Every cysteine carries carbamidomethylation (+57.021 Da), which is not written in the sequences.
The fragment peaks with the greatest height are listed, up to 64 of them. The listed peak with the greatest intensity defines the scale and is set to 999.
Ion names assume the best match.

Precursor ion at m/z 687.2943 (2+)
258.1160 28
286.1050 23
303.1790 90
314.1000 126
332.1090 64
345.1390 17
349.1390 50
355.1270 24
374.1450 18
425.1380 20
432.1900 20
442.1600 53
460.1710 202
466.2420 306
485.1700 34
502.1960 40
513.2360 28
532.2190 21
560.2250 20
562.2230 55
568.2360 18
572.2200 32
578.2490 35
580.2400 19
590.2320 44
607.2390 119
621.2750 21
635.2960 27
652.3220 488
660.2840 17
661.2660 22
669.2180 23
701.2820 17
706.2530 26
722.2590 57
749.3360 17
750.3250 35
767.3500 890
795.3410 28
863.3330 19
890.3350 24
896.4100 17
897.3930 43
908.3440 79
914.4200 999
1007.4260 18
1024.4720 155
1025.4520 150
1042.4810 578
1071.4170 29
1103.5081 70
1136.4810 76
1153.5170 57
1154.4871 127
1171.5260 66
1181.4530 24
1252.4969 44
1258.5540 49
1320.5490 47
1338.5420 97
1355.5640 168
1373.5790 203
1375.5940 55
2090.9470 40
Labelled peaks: 303.1790 = y2 +QR, 466.2420 = y3 +Y, 652.3220 = y4 +W, 767.3500 = y5 +D, 914.4200 = y6 +F, 1042.4810 = y7 +Q, 1171.5260 = y8 +E, 1258.5540 = y9 +S, 332.1090 = b3 +DSE, 460.1710 = b4 +Q, 607.2390 = b5 +F, 722.2590 = b6 +D, 908.3440 = b7 +W, 1071.4170 = b8 +Y, 635.2960 = y4-NH3, 749.3360 = y5-H2O, 750.3250 = y5-NH3, 896.4100 = y6-H2O, 897.3930 = y6-NH3, 1024.4720 = y7-H2O, 1025.4520 = y7-NH3, 513.2360 = y7-NH3^2, 1153.5170 = y8-H2O, 1154.4871 = y8-NH3, 621.2750 = y9-NH3^2, 314.1000 = b3-H2O, 442.1600 = b4-H2O, 890.3350 = b7-H2O, 1181.4530 = b9-H2O, 1373.5790 = parent, 345.1390 = SEQ internal
Candidate: DSEQFDWYQR [99%]
Mods: none
Theoretical neutral mass: 1372.5684 Da
Matched intensity: 80%
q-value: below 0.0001
Protein's organism: Phytophthora nicotianae
Order not fixed by the main ion series: Q9-R10

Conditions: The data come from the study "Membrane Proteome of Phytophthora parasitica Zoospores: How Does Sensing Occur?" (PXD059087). Sampled organism(s): Phytophthora nicotianae. The sample: material: zoospore flagella membrane fraction; time: zoospore stage; medium: V8 liquid medium, then 2% water agar for 7 days, zoospores released in water; extract: membrane-enriched (Mem-PER), SDS-PAGE gel band in-gel tryptic digest. Protease: trypsin. Run on timsTOF Pro.